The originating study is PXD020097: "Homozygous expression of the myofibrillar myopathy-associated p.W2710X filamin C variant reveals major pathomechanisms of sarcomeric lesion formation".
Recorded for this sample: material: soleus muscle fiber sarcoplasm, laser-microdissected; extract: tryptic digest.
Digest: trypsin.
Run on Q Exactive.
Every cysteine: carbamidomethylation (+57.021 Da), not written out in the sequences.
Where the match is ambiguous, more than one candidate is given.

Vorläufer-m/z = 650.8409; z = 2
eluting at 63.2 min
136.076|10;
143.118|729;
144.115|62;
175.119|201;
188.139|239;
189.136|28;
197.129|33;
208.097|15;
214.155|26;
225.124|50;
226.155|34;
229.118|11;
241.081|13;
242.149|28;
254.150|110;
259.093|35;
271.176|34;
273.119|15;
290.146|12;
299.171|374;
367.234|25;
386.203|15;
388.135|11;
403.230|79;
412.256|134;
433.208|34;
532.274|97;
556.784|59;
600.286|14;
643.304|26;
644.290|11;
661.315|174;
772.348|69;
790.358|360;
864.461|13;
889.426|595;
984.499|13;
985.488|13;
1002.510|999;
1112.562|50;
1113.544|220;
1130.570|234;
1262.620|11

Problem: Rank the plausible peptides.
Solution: ANLIVEEEDLR
Match confidence: 0.98
Alternatives: none

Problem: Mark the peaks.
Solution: 175.12: y1, 229.12: internal VE, 241.08: internal EE-H2O, 259.09: internal EE, 271.18: a3, 299.17: b3, 386.20: y3-NH3, 388.14: internal EEE, 403.23: y3, 412.26: b4, 532.27: y4, 643.30: y5-H2O, 644.29: y5-NH3, 661.32: y5, 772.35: y6-H2O, 790.36: y6, 889.43: y7, 984.50: y8-H2O, 985.49: y8-NH3, 1002.51: y8

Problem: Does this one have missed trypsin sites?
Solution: No.

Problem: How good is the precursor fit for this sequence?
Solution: The deviation from the calculated m/z of 650.8408 is +0.2 ppm.

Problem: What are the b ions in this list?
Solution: b3 and b4.

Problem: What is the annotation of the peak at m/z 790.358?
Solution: The peak at m/z 790.358 is y6: the last 6 residues (EEEDLR), charge 1+.